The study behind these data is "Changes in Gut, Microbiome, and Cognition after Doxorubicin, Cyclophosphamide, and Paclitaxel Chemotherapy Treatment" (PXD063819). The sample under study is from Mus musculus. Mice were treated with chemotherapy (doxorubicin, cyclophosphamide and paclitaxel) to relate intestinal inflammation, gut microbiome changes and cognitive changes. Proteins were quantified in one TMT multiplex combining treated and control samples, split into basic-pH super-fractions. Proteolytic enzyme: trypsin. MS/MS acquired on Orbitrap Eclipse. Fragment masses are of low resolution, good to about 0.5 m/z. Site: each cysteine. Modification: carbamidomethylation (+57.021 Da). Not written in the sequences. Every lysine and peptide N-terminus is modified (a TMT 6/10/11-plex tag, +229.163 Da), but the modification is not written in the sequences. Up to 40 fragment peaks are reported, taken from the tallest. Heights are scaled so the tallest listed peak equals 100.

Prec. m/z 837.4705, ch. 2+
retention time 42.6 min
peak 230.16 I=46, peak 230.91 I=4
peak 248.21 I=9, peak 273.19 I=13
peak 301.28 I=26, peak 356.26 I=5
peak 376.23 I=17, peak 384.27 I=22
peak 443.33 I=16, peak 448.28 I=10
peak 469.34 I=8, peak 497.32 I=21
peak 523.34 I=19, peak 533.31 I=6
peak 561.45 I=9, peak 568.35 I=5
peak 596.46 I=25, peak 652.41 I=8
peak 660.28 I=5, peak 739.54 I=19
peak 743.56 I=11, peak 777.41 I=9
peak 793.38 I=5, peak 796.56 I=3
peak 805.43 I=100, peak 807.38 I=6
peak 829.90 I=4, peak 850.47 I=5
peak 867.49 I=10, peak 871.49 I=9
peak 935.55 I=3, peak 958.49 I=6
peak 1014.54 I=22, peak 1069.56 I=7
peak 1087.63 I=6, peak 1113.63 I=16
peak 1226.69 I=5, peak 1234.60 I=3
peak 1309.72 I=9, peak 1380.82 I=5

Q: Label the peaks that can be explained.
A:
a1 273.19
b1 301.28
y1 376.23
b2 448.28
y2 523.34
a3 533.31
b3 561.45
y3 652.41
b4 660.28
y4 739.54
b5 807.38
y5-17 850.47
y5 867.49
b6 935.55
y6 1014.54
y7 1113.63
y8 1226.69

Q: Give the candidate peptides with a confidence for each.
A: AM(+15.99)IVFQSEFK - 99%

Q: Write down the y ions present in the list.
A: y1, y2, y3, y4, y5, y6, y7 and y8.

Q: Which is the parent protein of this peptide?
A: Tetraspanin-8 (Tspan8, Q8R3G9), residues 141 to 150.